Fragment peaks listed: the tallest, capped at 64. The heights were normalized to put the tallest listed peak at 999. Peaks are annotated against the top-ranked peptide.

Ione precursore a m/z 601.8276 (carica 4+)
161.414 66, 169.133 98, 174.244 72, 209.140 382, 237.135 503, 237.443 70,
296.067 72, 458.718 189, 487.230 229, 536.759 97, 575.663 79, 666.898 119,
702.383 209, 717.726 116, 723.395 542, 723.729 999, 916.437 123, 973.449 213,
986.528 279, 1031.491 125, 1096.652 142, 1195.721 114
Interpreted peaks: [(916.437, "y7"), (458.718, "y7²⁺"), (973.449, "y8 +G"), (487.230, "y8²⁺"), (536.759, "y9²⁺ +V"), (986.528, "y17²⁺"), (723.395, "y19³⁺ +PV"), (237.135, "b2 +HV"), (666.898, "b12²⁺"), (209.140, "a2"), (723.729, "y19³⁺ iso1")]
Putative peptide: HVPVAIVRPTYVVGPYDHTQR, high
Theoretical neutral mass: 2403.2811 Da; Mass error: +0.1 ppm; Share of listed intensity explained: 76%; Bonds covered: 5 of 20; Source protein: NAD dependent epimerase/dehydratase family protein (FEAC_21240, A0A0D8FSM1); Protein positions: 146-166; Protein's organism: Ferrimicrobium acidiphilum; Order not shown by the fragments: H1-V2, P3-V4, A5-V12, P15-R21

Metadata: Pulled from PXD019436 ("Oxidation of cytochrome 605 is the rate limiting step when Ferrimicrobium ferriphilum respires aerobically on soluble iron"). The sample was obtained from Ferrimicrobium acidiphilum DSM 19497. Experimental condition: strain: DSM 19497; material: cells. Enzymatic digestion was performed using trypsin. Mass spectrometer: Orbitrap Fusion. Fragmentation method: HCD.